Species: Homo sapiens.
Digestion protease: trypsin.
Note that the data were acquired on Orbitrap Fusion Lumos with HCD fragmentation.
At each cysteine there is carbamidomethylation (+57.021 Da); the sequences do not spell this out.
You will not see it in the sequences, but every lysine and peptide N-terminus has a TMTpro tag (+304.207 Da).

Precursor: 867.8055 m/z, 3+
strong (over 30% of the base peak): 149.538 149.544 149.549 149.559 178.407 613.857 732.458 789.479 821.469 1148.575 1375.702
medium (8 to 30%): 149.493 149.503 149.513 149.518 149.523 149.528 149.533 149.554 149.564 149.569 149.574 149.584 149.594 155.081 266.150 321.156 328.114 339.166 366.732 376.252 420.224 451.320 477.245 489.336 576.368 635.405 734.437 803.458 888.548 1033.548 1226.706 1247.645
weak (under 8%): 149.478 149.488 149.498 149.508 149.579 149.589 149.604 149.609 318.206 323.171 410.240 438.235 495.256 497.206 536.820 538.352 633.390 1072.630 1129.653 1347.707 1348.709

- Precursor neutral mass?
  That works out to 2600.395 Da: (m/z − 1.00728) × 3.

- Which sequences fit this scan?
  ALSGTSPDDVQPGPSVGPPSK
Estimated probability: 99%
Also possible: none found

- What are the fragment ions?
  {"451.320": "y1 +K", "538.352": "y2 +S", "635.405": "y3 +P", "318.206": "y3++", "732.458": "y4 +P", "366.732": "y4++", "789.479": "y5 +G", "888.548": "y6 +V", "1072.630": "y8 +PS", "536.820": "y8++", "1129.653": "y9 +G", "1226.706": "y10 +P", "613.857": "y10++", "376.252": "b1 +A", "489.336": "b2 +L", "576.368": "b3 +S", "633.390": "b4 +G", "734.437": "b5 +T", "821.469": "b6 +S", "1033.548": "b8 +PD", "1148.575": "b9 +D", "1247.645": "b10 +V", "1375.702": "b11 +Q", "803.458": "b6-H2O", "1347.707": "a11", "155.081": "int. PG", "328.114": "int. PDD", "339.166": "int. PGPS", "438.235": "int. PGPSV", "495.256": "int. PGPSVG", "1348.709": "a11 isotope"}

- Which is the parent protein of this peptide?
  Nitric oxide synthase-interacting protein (NOSIP, Q9Y314), residues 133 to 153.

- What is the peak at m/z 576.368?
  m/z 576.368 represents b3, namely the first 3 residues (ALS), charge 1+.